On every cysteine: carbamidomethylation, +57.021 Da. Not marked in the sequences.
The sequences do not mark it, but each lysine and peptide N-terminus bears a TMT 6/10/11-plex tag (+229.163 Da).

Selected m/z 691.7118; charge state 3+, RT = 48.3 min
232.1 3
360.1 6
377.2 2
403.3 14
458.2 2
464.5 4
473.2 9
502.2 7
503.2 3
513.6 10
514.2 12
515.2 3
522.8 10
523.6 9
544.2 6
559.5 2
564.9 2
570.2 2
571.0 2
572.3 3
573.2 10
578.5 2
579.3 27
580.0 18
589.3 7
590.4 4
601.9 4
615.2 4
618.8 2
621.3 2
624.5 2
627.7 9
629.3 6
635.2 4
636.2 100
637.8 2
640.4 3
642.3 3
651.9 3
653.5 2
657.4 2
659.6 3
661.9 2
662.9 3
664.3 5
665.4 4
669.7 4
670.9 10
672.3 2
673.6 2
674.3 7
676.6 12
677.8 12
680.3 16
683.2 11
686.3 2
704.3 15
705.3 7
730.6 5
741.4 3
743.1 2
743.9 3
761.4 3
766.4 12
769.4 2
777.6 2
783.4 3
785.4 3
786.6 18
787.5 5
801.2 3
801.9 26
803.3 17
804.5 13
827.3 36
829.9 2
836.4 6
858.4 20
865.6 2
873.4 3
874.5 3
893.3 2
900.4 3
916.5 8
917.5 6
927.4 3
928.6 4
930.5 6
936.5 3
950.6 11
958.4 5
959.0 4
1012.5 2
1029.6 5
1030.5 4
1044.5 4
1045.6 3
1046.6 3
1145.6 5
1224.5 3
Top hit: GADGVTAGSVLLVDSVNNR
Estimated probability: 99%
Formula: C84[13C]4H150N25[15N]O31 | Precursor error: +3.4 ppm | Explained intensity: 49% | Cleavages seen: 9 of 18 | Source protein: Penicillin-binding protein activator LpoB (lpoB, P0AB39) | Residues: 93-111 | Organism: Escherichia coli | Measured neutral mass: 2072.114 Da | Termini: one end was not made by the enzyme | Order not fixed by the main ion series: G1-V5, T6-S9, N17-R19
Fragment ions: 403.3 is y3; 473.2 is b3 or b9++; 502.2 is y4; 513.6 is b10-H2O++; 522.8 is b10++; 564.9 is y10++; 579.3 is b11++; 589.3 is y5; 590.4 is y5 13C; 629.3 is b5; 636.2 is b12++; 676.6 is b13-H2O++; 704.3 is y6; 705.3 is y6 13C; 783.4 is b7-H2O; 785.4 is y7-H2O; 786.6 is b15++; 803.3 is y7; 827.3 is b16-H2O++; 858.4 is b8 or y17++; 916.5 is y8; 917.5 is y8 13C; 1029.6 is y9; 1030.5 is y9 13C; 1044.5 is b10

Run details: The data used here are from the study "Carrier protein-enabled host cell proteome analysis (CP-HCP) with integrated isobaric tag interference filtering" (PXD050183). The sample comes from Escherichia coli. Recorded for this sample: strain: DH5-alpha; material: cell lysate digest; medium: LB broth. Proteins were proteolysed with trypsin. Acquisition: CID on Orbitrap Fusion. Fragments were measured at unit resolution, so match them within 0.5 m/z.